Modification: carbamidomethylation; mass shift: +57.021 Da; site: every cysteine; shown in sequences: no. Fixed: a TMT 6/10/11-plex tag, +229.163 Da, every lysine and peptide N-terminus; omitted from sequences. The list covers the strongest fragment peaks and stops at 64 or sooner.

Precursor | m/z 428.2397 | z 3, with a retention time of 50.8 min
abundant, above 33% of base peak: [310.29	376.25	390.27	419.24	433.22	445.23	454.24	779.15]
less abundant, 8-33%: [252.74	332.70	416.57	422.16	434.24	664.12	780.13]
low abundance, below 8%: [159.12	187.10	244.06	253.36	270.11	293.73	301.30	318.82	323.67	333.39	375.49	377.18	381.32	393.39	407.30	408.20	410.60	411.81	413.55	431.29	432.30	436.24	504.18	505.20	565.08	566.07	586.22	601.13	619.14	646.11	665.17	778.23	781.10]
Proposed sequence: YDGVDAGK, very high, 99%
Mods: only the fixed ones
Calculated mass: 1281.6971 Da
Mass error: +0.2 ppm
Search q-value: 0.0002
Taxon: Mus musculus
Neutral mass: 1281.697 Da
Annotation: 376.25 y1 | 433.22 y2 | 504.18 y3 | 252.74 y3++ | 619.14 y4 | 310.29 y4++ | 565.08 b3 | 664.12 b4 | 332.70 b4++ | 779.15 b5 | 390.27 b5++ | 454.24 b7++ | 416.57 b6-H2O++ | 422.16 prec-H2O+++ | 377.18 y1 isotope | 434.24 y2 isotope | 505.20 y3 isotope | 566.07 b3 isotope | 665.17 b4 isotope | 780.13 b5 isotope

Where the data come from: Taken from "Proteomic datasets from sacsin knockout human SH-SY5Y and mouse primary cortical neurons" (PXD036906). The material is from Mus musculus. Protein cleavage by trypsin. Ions fragmented via CID. Expect fragment mass errors of up to 0.5 m/z.